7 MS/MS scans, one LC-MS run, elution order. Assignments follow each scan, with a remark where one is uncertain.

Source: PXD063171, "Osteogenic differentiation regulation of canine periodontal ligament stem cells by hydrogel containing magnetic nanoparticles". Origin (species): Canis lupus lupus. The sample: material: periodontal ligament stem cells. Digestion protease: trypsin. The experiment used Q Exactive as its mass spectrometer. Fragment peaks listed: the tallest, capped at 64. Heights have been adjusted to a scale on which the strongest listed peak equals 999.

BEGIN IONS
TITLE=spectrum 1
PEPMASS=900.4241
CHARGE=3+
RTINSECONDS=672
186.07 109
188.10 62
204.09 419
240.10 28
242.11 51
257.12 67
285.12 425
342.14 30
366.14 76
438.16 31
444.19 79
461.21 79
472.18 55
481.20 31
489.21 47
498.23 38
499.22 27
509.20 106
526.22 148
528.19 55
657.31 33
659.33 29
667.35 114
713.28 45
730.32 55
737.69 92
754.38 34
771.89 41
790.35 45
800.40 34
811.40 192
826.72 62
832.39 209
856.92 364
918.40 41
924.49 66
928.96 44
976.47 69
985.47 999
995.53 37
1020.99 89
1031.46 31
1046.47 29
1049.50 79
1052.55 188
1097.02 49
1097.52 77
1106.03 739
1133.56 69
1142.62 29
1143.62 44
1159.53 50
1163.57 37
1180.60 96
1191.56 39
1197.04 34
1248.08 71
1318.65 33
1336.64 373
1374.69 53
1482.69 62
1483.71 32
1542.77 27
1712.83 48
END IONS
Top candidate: GFP(ox)GNP(ox)GAP(ox)GSP(ox)GPAGHQGAIGSP(ox)GPAGPR 0.65; else other 0.35
Peak annotations: y22++ (985.47); y25++ (1106.03); int(P(ox)GN) (285.12); y19++ (856.92); y28+++ (832.39); y9 (811.40); y12 (1052.55); int(P(ox)GNP(ox)GA) (526.22); y7 (667.35); y13 (1180.60); y23++ (1020.99); y24++ (1049.50); a5 (461.21); y25-NH3++ (1097.52); y28++ (1248.08); y22-H2O++ (976.47); int(QGA) (257.12); y10 (924.49); b8 (730.32); b5-NH3 (472.18); y15 (1374.69); int(P(ox)GA) (242.11); y25-H2O++ (1097.02); y19 (1712.83); b5 (489.21); b8-NH3 (713.28); y21++ (928.96); y17++ (771.89); y27++ (1191.56); y13-NH3 (1163.57); y11 (995.53); y18++ (800.40); y8 (754.38); int(GNP(ox)G) (342.14); y14++ (659.33); y17 (1542.77); int(P(ox)GAP(ox)GS) (499.22)

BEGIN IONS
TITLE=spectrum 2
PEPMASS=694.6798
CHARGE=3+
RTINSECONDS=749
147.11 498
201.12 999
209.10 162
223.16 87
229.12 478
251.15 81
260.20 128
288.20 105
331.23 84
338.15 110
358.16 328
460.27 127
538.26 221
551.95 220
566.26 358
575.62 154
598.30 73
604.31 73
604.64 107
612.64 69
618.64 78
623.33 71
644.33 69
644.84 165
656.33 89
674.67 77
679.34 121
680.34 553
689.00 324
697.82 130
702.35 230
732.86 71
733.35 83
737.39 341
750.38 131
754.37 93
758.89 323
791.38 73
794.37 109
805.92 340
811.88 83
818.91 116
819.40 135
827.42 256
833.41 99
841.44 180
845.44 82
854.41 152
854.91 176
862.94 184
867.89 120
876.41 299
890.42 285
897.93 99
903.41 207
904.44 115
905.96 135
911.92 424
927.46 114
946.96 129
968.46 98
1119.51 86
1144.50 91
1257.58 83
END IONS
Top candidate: DLEAHIDSANK(carb)NRDEAIK 0.85; else other 0.15
Calculated monoisotopic mass: 2081.0138 Da
Source protein: Myosin-9 (MYH9, Q258K2)
Peak annotations: a2 (201.12); y1 (147.11); b2 (229.12); b16++ (911.92); b5 (566.26); b3 (358.16); prec-NH3+++ (689.00); y13++ (758.89); b15++ (876.41); y14++ (827.42); y12++ (702.35); a5 (538.26); b16-NH3++ (903.41); y15++ (862.94); y11++ (644.84); int(AH) (209.10); y15+++ (575.62); y14-NH3++ isotope (819.40); y13-NH3++ (750.38); y2 (260.20); y4 (460.27); b6 (679.34); b15-NH3++ (867.89); y14-NH3++ (818.91); y16++ (927.46); int(EAH) (338.15); b7 (794.37); b17++ (968.46); b13++ (754.37); y17+++ (656.33); int(HI-CO) (223.16); y3 (331.23); b14++ (811.88); y7 (845.44); int(HI) (251.15); y16+++ (618.64)

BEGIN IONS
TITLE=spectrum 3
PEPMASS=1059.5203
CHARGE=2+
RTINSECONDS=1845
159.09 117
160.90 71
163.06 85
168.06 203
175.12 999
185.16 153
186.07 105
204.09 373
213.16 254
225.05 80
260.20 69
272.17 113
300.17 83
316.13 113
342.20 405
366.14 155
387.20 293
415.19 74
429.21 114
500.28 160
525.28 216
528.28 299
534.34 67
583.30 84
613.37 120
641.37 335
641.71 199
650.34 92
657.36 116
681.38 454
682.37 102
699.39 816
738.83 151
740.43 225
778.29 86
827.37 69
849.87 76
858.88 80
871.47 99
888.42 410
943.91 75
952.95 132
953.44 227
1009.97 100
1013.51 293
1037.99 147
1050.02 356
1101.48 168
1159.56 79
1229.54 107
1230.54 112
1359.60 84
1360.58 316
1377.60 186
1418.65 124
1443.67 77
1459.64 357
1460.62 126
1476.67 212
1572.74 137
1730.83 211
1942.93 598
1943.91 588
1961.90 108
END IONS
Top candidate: LVEWIVMQC(cam)GSDVGRPDR with an M+1 precursor 0.99
Calculated monoisotopic mass: 2116.0194 Da
Source protein: Transgelin (TAGLN, A0A8C0RDD6)
Peak annotations: y1 (175.12); y6 (699.39); b17 (1942.93); y6-H2O (681.38); y15++ (888.42); b3 (342.20); y13-NH3 (1459.64); prec-H2O++ (1050.02); b5 (641.37); y12-NH3 (1360.58); b4 (528.28); y3 (387.20); b2 (213.16); b6 (740.43); y13 (1476.67); b15 (1730.83); y12 (1377.60); y10-NH3 (1101.48); a4 (500.28); a2 (185.16); y13++ (738.83); y14-NH3 (1572.74); y16++ (952.95); b12 (1418.65); a5 (613.37); immonium W (159.09); int(EWI) (429.21); int(EW) (316.13); int(WI-CO) (272.17); y11-NH3 isotope (1230.54); y11-NH3 (1229.54); y6-NH3 (682.37); b7 (871.47); y5-NH3 (583.30); y12-H2O (1359.60); int(WI) (300.17); b9 (1159.56); int(VEW) (415.19)

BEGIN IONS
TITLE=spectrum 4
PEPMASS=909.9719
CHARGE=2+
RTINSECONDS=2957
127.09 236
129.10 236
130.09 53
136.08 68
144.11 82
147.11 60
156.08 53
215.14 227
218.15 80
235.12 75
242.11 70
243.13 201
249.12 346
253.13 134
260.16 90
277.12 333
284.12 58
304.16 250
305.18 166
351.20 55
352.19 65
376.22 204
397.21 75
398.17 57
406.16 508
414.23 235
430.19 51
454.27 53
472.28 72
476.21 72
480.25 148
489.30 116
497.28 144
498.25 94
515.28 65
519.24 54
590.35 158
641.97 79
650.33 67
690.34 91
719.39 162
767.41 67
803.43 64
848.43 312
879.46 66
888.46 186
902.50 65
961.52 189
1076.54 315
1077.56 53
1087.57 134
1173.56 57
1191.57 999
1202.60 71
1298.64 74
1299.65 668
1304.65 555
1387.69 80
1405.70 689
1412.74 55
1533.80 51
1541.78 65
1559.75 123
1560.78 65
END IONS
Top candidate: LEK(carb)TIDDLEETLASAK 0.90
Calculated monoisotopic mass: 1817.9258 Da
Peak annotations: y11 (1191.57); y13 (1405.70); y12 (1304.65); y10 (1076.54); y8 (848.43); y1-H2O (129.10); b3 (414.23); a2 (215.14); y4 (376.22); b2 (243.13); y9 (961.52); y3 (305.18); y7 (719.39); y6 (590.35); y5 (489.30); b4-NH3 (498.25); y13-H2O (1387.69); y2 (218.15); b3-NH3 (397.21); y5-NH3 (472.28); b4 (515.28); y1 (147.11); y11-H2O (1173.56); y1-NH3 (130.09)

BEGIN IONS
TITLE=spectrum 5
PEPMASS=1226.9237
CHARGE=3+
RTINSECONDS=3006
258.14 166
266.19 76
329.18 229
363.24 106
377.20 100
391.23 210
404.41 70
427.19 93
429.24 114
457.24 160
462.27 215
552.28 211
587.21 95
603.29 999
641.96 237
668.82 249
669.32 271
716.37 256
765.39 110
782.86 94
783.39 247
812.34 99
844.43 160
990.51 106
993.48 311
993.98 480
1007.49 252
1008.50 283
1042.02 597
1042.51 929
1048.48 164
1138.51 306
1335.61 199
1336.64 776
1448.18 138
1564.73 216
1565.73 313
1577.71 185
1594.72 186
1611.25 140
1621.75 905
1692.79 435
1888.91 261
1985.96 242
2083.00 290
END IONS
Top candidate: GSIAQPAGTPQPQSNC(cam)PPPVAGPMPTMYQIPEMAR with an M+2 precursor 0.90; else GSIAQPAGTPQPQSN(deam)C(cam)PPPVAGPMPTMYQIPEMAR with an M+1 precursor 0.05
The 1 Da shift has two readings: isotope or deamidation.
Calculated monoisotopic mass: 3675.7306 Da
Peak annotations, assuming the first: y5 (603.29); y19++ isotope (1042.51); y14 (1621.75); y11 (1336.64); y19++ (1042.02); y18++ isotope (993.98); y15 (1692.79); y13 isotope (1565.73); y18++ (993.48); y19 (2083.00); b11 (1008.50); y11++ isotope (669.32); y17 (1888.91); y6 (716.37); y8 (1007.49); y11++ (668.82); b9 (783.39); y18 (1985.96); b4 (329.18); y13 (1564.73); int(PPPVA) (462.27); int(PAGTPQ) (552.28); int(PPPV) (391.23); b16 (1594.72); b3 (258.14); y7 (844.43); b5 (457.24); a5 (429.24); b9-H2O (765.39); y3 (377.20); y13++ (782.86); int(PQSN) (427.19)

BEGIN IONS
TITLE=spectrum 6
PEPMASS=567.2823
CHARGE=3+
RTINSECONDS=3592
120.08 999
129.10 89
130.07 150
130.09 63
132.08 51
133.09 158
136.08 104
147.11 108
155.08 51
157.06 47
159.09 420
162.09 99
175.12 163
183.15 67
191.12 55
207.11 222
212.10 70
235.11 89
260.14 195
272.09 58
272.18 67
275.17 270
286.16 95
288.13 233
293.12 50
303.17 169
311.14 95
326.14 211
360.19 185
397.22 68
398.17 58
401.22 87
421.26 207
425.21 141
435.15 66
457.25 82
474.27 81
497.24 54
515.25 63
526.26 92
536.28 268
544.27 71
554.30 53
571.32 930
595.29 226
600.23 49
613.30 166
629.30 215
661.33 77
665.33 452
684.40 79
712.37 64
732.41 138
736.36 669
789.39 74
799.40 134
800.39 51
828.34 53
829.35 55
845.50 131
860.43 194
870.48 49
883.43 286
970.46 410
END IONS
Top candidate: (+26)-LYGPSSVSFAEDFVR 0.85; else other 0.15
Calculated monoisotopic mass: 1698.8253 Da
Source protein: Serpin H1 (SERPINH1, A0A8C0SYC6)
Peak annotations: immonium F (120.08); y6 (736.36); y5 (665.33); y8 (970.46); y7 (883.43); a2 (275.17); y4 (536.28); int(SF-CO) (207.11); y3 (421.26); b3 (360.19); b2 (303.17); b6-H2O (613.30); y1 (175.12); b8-H2O (799.40); immonium Y (136.08); b5-H2O (526.26); int(SF) (235.11); b4 (457.25); b5 (544.27); b7-H2O (712.37); int(GP) (155.08)

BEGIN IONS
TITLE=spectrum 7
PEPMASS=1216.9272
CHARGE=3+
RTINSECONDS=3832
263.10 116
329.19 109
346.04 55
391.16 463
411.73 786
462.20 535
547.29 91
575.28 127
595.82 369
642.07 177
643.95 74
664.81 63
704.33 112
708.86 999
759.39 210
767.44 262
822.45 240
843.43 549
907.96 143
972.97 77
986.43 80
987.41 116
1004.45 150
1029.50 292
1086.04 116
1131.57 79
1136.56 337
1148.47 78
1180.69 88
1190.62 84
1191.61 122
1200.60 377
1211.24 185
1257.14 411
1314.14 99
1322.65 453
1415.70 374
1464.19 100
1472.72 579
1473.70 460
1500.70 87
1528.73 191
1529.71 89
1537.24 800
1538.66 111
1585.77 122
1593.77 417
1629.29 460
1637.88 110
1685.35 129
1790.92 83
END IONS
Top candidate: DFQALENWMLQTLNEEPATPEPAAEPPRAPER with an M+1 precursor 0.99
Calculated monoisotopic mass: 3646.7362 Da
Peak annotations: y13++ (708.86); y27++ (1537.24); y7++ (411.73); y26++ (1472.72); y16++ (843.43); b4 (462.20); b3 (391.16); y29++ (1629.29); y24++ (1322.65); y28++ (1593.77); y23++ (1257.14); y22++ (1200.60); y25++ (1415.70); y11++ (595.82); y21++ (1136.56); y19++ (1029.50); y7 (822.45); y14++ (759.39); y27-NH3++ (1528.73); b8 (1004.45); y17++ (907.96); b5 (575.28); b8-NH3 (987.41); y20++ (1086.04); b2 (263.10); b6 (704.33); y26-NH3++ (1464.19); y24-NH3++ (1314.14); y10++ (547.29); y11 (1190.62); b8-H2O (986.43)